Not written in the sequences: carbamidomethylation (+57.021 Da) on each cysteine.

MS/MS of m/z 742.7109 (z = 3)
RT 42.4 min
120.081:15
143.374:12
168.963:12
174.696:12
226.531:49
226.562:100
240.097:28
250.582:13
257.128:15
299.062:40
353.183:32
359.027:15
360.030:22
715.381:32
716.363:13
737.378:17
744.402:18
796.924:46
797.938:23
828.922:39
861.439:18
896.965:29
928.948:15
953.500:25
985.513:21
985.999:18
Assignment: QQLAEPIVTEREVAEPNM(+15.99)R
Reliability: tentative
Neutral mass: 2225.111 Da
What each peak is:
y_14-CH4SO^2 796.92
y_14^2 828.92
b_3-NH3 353.18
y_16-CH4SO^2 896.97
b_2-NH3 240.10
y_17-CH4SO^2 953.50
y_17^2 985.51
b_2 257.13
y_16^2 928.95

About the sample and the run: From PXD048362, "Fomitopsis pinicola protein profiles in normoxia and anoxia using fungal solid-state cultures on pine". This sample is of Fomitopsis pinicola origin. The peptides come from proteins digested with trypsin. The experiment used Orbitrap Exploris 480 as its mass spectrometer.